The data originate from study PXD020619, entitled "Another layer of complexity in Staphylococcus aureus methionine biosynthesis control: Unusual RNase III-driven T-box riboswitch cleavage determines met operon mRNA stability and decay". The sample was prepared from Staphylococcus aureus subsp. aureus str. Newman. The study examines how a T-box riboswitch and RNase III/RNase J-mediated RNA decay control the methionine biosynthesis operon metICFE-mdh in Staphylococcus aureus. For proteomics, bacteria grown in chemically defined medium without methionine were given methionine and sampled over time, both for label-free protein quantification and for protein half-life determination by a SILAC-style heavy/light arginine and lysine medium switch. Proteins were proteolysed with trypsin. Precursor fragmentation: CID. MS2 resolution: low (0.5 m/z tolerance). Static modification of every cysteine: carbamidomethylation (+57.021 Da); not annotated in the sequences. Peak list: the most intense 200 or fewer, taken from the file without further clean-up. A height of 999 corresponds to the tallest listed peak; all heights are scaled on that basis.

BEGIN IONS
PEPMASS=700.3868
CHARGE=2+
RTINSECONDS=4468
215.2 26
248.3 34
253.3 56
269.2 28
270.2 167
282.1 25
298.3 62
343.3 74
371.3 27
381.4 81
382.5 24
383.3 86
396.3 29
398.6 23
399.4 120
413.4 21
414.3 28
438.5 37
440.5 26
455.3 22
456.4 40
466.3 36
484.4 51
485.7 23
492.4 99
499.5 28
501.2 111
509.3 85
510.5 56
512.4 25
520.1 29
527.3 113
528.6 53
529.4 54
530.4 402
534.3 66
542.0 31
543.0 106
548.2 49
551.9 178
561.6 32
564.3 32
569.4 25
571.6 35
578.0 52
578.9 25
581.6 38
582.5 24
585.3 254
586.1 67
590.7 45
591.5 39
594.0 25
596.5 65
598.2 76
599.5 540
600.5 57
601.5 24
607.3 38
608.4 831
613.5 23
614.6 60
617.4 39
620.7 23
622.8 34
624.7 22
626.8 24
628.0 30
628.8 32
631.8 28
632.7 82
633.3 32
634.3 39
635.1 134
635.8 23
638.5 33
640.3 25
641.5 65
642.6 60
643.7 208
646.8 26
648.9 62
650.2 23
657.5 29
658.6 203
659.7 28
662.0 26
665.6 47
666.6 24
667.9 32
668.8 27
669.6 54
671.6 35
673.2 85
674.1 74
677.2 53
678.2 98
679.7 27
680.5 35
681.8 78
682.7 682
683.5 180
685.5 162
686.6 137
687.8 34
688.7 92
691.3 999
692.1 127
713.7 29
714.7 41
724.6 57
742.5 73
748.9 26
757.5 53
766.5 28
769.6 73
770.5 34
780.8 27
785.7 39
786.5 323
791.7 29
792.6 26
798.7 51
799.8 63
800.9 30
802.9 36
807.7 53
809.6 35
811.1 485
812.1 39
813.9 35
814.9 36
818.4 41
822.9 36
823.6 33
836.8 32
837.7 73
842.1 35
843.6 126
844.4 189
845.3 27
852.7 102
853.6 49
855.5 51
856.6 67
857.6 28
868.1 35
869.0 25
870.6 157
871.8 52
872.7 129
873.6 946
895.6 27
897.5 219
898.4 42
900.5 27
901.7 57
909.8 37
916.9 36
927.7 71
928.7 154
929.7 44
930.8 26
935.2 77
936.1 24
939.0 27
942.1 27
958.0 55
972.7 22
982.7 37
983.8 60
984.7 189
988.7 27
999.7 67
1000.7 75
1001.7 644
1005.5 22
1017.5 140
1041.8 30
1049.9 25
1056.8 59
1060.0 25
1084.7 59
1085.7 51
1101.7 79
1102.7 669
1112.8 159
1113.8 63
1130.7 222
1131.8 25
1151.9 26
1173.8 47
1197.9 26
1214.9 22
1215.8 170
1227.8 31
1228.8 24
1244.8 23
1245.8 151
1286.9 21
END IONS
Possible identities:
- LALTQSQQFIDK[Label:13C(6)15N(2)], 0.99
Molecular formula: C56[13C]6H102N14[15N]2O20
Calculated monoisotopic mass: 1398.7598 Da
Mass error: -0.6 ppm
Backbone bonds with an ion: 10 of 11
Protein match: Porphobilinogen deaminase (hemC, A6QHK4)
Protein positions: 13-24
Measured neutral mass: 1398.759 Da
Residues the ladder does not order: L1-A2
Fragment ions:
  270.2 y2+
  298.3 b3+
  381.4 b4-H2O+
  382.5 b4-H2O+ isotope
  383.3 y3+
  399.4 b4+
  492.4 y8-H2O++
  499.5 a5+
  512.4 y4-H2O+
  527.3 b5+
  530.4 y4+
  551.9 y9++
  596.5 b6-H2O+
  599.5 y10-H2O++
  608.4 y10++
  635.1 y11-H2O++
  658.6 y5+
  659.7 y5+ isotope
  691.3 precursor-H2O++
  742.5 b7+
  786.5 y6+
  870.6 b8+
  873.6 y7+
  1000.7 b9-NH3+
  1001.7 y8+
  1017.5 b9+
  1084.7 y9-H2O+
  1102.7 y9+
  1112.8 b10-H2O+
  1130.7 b10+
  1131.8 b10+ isotope
  1215.8 y10+
  1245.8 b11+